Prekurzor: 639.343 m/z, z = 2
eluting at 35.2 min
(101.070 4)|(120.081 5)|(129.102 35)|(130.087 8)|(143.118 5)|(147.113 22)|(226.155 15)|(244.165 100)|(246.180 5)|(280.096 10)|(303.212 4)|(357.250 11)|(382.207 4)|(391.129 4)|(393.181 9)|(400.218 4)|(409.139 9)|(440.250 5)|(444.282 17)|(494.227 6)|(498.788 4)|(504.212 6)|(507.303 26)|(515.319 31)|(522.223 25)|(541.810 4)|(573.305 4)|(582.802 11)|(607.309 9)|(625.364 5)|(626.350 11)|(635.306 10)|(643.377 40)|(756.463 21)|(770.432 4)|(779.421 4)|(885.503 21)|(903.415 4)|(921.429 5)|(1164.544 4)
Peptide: LC(triox)KEIQASLPK, 90%
Molecular formula: C54H96N14O19S
Theoretical neutral mass: 1276.6697 Da
Protein: Serine hydroxymethyltransferase (SMACR_03713, A0A8S9A4H1)
Residues: 503-513
Taxon: Sordaria macrospora
Order not shown by the fragments: none
Peak identities: [(147.113, "y1"), (244.165, "y2"), (357.250, "y3"), (444.282, "y4"), (515.319, "y5"), (643.377, "y6"), (756.463, "y7"), (885.503, "y8"), (507.303, "y9++"), (582.802, "y10++"), (393.181, "b3"), (522.223, "b4"), (635.306, "b5"), (921.429, "b8"), (129.102, "y1-H2O"), (130.087, "y1-NH3"), (226.155, "y2-H2O"), (625.364, "y6-H2O"), (626.350, "y6-NH3"), (498.788, "y9-NH3++"), (504.212, "b4-H2O"), (903.415, "b8-H2O"), (494.227, "a4"), (607.309, "a5"), (280.096, "int(C(triox)K)"), (391.129, "int(C(triox)KE-H2O)"), (400.218, "int(IQAS)"), (409.139, "int(C(triox)KE)"), (101.070, "imm Q")]

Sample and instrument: Species sampled: Sordaria macrospora. Sample conditions: strain: R19027 (wild type); genotype: wild type; genome: PRJNA391581; material: mycelium; time: 7 days; medium: BMM liquid medium; method: trypsin digestion, pH 8. Digest: trypsin.